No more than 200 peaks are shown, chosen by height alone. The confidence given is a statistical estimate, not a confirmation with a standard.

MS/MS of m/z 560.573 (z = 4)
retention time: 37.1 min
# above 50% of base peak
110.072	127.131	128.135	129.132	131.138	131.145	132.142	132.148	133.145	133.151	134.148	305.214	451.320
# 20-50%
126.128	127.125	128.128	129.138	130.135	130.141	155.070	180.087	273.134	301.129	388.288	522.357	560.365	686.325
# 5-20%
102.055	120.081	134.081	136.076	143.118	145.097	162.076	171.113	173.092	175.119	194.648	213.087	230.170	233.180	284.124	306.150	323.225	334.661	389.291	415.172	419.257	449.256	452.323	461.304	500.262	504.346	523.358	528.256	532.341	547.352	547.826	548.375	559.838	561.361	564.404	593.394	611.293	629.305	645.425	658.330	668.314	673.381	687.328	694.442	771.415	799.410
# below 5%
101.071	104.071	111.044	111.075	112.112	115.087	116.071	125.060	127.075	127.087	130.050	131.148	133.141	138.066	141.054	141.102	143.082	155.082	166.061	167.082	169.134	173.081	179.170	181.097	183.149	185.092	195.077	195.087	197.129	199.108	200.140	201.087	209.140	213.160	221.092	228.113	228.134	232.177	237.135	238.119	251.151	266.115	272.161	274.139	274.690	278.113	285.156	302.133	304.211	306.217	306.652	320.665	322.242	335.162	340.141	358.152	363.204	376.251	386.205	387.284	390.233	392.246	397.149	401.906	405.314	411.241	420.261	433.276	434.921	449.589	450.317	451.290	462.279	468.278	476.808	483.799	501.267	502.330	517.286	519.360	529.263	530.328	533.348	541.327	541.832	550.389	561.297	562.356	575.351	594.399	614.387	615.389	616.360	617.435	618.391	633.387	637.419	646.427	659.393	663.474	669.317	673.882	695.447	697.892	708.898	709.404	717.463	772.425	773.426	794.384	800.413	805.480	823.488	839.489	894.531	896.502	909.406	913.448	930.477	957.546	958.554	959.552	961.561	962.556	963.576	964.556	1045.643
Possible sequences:
1) HYGGLTGLNK[+304.2071]AETAAK[+304.2071] (99%)
PTMs: a TMTpro tag on K10 and a TMTpro tag on K16 | Elemental formula: C87[13C]14H165N23[15N]4O29 | Monoisotopic mass: 2238.2618 Da | Intensity explained: 76% | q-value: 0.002 | Measured neutral mass: 2238.263 Da
Peak assignments: imm(E) = 102.055 | imm(H) = 110.072 | imm(H) iso1 = 111.075 | internal AA-CO = 115.087 | reporter ion = 126.128 | reporter ion = 127.125 | reporter ion = 127.131 | reporter ion = 128.128 | reporter ion = 128.135 | reporter ion = 129.132 | reporter ion = 129.138 | reporter ion = 130.135 | reporter ion = 130.141 | reporter ion = 131.138 | reporter ion = 131.145 | reporter ion = 131.148 | reporter ion = 132.142 | reporter ion = 132.148 | reporter ion = 133.141 | reporter ion = 133.145 | reporter ion = 133.151 | reporter ion = 134.148 | imm(Y) = 136.076 | internal AA = 143.082 | internal GL-CO = 143.118 | internal TA-CO = 145.097 | internal TA-H2O = 155.082 | internal GL = 171.113 | internal TA = 173.092 | internal LN-CO = 200.140 | internal AE = 201.087 | internal YG = 221.092 | internal LN = 228.134 | internal GLT = 272.161 | a2 = 273.134 | a2 iso1 = 274.139 | internal YGG = 278.113 | internal AET-H2O = 284.124 | internal GLN = 285.156 | b2 = 301.129 | internal AET = 302.133 | intact tag = 305.214 | b6-H2O++ = 306.150 | intact tag iso1 = 306.217 | b6-H2O++ iso1 = 306.652 | b7-H2O++ = 334.661 | b7-H2O++ iso1 = 335.162 | b3-H2O = 340.141 | b3 = 358.152 | internal TGLN = 386.205 | b4 = 415.172 | b10+++ = 449.256 | b10+++ iso1 = 449.589 | y1 = 451.320 | y1 iso1 = 452.323 | a5 = 500.262 | a5 iso1 = 501.267 | y2-H2O = 504.346 | internal NK[+304.2071]-CO = 519.360 | y2 = 522.357 | y2 iso1 = 523.358 | b5 = 528.256 | b5 iso1 = 529.263 | internal NK[+304.2071] = 547.352 | y3 = 593.394 | y3 iso1 = 594.399 | b6-H2O = 611.293 | internal NK[+304.2071]A = 618.391 | b6 = 629.305 | internal K[+304.2071]AE = 633.387 | a7 = 658.330 | b7-H2O = 668.314 | b7-H2O iso1 = 669.317 | b10++ = 673.381 | b10++ iso1 = 673.882 | b7 = 686.325 | b7 iso1 = 687.328 | y4 = 694.442 | y4 iso1 = 695.447 | b11++ = 708.898 | b11++ iso1 = 709.404 | a8 = 771.415 | a8 iso1 = 772.425 | a8 iso2 = 773.426 | b8 = 799.410 | b8 iso1 = 800.413 | y5-H2O = 805.480 | y5 = 823.488 | b9 = 913.448 | y14-NH3++ = 961.561

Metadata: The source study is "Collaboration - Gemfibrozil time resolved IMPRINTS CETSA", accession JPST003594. Taxonomy: Homo sapiens. Conditions of this sample: strain: PC3; fraction: 12. Digest: trypsin. The instrument was Q Exactive, and the fragmentation method was HCD.